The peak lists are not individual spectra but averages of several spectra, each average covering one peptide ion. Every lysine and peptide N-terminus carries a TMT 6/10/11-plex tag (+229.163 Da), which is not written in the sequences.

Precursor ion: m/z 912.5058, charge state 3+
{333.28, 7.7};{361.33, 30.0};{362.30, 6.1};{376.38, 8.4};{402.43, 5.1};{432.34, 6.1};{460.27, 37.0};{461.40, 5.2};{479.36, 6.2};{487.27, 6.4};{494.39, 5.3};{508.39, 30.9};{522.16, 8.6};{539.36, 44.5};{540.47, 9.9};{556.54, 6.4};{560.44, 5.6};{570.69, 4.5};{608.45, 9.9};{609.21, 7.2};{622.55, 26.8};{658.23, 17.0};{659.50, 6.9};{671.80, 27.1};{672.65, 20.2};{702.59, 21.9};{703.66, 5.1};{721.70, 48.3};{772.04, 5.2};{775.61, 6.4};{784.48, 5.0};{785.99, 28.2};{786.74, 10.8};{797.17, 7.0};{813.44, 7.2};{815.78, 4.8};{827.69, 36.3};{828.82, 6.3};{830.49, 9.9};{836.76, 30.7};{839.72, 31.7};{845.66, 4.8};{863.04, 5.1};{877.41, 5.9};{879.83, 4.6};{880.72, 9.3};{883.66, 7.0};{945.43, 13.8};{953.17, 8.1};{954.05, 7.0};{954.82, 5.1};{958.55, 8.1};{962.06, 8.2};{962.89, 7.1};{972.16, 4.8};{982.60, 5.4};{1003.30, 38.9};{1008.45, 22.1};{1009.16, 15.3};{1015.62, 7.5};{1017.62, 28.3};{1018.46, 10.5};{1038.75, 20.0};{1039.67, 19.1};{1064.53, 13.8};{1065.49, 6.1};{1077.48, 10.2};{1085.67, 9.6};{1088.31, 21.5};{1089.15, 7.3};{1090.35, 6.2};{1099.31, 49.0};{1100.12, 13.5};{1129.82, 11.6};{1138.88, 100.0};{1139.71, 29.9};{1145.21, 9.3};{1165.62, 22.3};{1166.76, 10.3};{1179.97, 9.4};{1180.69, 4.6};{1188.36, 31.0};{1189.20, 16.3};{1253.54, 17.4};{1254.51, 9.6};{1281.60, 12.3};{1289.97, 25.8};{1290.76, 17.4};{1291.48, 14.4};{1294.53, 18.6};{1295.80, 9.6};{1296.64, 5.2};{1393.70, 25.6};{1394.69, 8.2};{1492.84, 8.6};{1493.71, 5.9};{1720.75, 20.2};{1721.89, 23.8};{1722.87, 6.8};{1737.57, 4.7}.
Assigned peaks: 539.36 (y5), 830.49 (y7), 1064.53 (y9), 1165.62 (y10), 1294.53 (y11), 1393.70 (y12), 1492.84 (y13), 1720.75 (y15), 1138.88 (y18²⁺), 1188.36 (y19²⁺), 361.33 (b1), 460.27 (b2), 1015.62 (b5), 508.39 (b5²⁺), 622.55 (b7²⁺), 721.70 (b9²⁺), 785.99 (b10²⁺), 836.76 (b11²⁺), 1017.62 (b14²⁺), 1099.31 (b15²⁺), 1281.60 (b19²⁺), 813.44 (y7-NH3), 1129.82 (y18-H2O²⁺), 827.69 (b11-H2O²⁺), 333.28 (a1), 432.34 (a2), 362.30 (b1+i), 461.40 (b2+i), 540.47 (y5+i), 1065.49 (y9+i), 1166.76 (y10+i), 1394.69 (y12+i), 1493.71 (y13+i), 1721.89 (y15+i)
Suggested sequence: MVPTKPMVVETFSQYPPLGR [very strong]
Mods: only the fixed ones
Molecular formula: C120[13C]8H205N27[15N]2O32S2
Monoisotopic mass: 2734.4956 Da
Order not shown by the fragments: P3-K5, P6-M7, F12-S13, P16-G19

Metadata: The sample analysed here came from Zea mays. Dissociation method: CID. Fragments were measured at unit resolution, so match them within 0.5 m/z.